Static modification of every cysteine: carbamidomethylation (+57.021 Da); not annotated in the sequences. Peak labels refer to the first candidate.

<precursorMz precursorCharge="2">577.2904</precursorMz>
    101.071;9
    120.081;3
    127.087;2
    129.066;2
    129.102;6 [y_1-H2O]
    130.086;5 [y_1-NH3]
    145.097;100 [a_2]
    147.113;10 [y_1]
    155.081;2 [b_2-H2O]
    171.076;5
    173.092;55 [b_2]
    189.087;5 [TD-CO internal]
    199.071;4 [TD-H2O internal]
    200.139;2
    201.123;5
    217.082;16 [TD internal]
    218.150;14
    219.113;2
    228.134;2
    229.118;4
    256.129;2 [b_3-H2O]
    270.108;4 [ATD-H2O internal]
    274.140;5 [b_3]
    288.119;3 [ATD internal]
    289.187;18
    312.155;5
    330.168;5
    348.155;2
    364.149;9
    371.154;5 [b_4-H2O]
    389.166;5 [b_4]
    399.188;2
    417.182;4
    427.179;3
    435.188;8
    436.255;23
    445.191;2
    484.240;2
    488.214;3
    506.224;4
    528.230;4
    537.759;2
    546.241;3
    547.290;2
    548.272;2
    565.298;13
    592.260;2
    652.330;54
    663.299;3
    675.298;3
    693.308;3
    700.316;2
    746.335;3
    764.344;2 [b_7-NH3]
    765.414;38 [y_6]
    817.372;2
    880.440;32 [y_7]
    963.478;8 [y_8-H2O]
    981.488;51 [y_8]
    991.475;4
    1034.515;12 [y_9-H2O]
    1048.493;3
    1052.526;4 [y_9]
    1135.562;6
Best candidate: TATDYTKEPK
Confidence in the match: very high, 99%
Modifications: none | Matched intensity: 60% | Bond coverage: 5 of 9 | Order not shown by the fragments: Y5-P9

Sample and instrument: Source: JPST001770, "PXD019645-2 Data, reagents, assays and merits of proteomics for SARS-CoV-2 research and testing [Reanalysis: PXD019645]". Digestion enzyme: trypsin. Tandem mass spectra were obtained on Orbitrap Fusion Lumos.